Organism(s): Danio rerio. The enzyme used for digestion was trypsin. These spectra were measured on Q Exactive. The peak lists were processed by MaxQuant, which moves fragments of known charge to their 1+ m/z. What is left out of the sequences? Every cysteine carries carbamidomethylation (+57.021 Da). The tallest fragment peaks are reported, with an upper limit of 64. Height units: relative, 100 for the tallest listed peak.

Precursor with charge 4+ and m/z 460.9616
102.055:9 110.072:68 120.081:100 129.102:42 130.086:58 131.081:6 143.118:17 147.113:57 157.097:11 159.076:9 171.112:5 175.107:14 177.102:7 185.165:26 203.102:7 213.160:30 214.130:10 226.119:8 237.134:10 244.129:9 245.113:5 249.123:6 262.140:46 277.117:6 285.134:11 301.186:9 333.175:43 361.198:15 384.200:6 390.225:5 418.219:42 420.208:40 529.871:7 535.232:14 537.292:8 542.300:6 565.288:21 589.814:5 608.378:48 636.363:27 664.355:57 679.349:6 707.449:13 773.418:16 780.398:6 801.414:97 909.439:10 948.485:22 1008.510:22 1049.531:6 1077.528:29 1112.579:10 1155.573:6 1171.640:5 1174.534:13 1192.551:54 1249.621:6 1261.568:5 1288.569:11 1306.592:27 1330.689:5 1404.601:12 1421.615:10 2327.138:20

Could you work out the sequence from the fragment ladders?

The precursor at m/z 460.9616, charge 4+, has a neutral mass of 1839.817 Da.

Starting from water plus a proton (19.018), the y series reads from the C-terminus:
y1 147.113: +128.095 = K
y2 262.140: +115.027 = D
y3 333.175: +71.035 = A
y4 420.208: +87.033 = S
y5 535.232: +115.024 = D
From the final y ion to the full peptide (MH+): 1305.59 = an unresolved gap

b series from the N-terminal end, starting value H+ (1.007):
b2 214.130: +213.123 = perhaps G + R, or N + V (order unknown)
b3 361.198: +147.068 = F
b4 418.219: +57.021 = G
b5 565.288: +147.069 = F
b6 664.355: +99.067 = V
b7 801.414: +137.059 = H
b8 948.485: +147.071 = F
b9 1077.528: +129.043 = E
b10 1192.551: +115.023 = D
b11 1306.592: +114.041 = N
b12 1421.615: +115.023 = D

Sequence with mass gaps: (213.123 Da)FGFVHFEDNDSADK.

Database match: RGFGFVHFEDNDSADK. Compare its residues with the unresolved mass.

213.123: RG, 213.123 by calculation
Calculated mass 1839.818 Da; observed 1839.817 Da.

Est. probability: 99%
Identified fragments: immonium E = 102.055; immonium H = 110.072; immonium F = 120.081; y1-18 = 129.102; y1-17 = 130.086; internal SA-28 = 131.081; y1 = 147.113; internal SA = 159.076; b2 = 214.130; internal VH = 237.134; y2-18 = 244.129; y2-17 = 245.113; internal FE-28 = 249.123; y2 = 262.140; internal FE = 277.117; internal HF = 285.134; y3 = 333.175; b3 = 361.198; internal FVH = 384.200; a4 = 390.225; b4 = 418.219; y4 = 420.208; y5 = 535.232; a5 = 537.292; b5 = 565.288; a6 = 636.363; b6 = 664.355; a7 = 773.418; b7 = 801.414; b8 = 948.485; a9 = 1049.531; b9 = 1077.528; b10-18 = 1174.534; b10 = 1192.551; b11 = 1306.592; b12-17 = 1404.601; b12 = 1421.615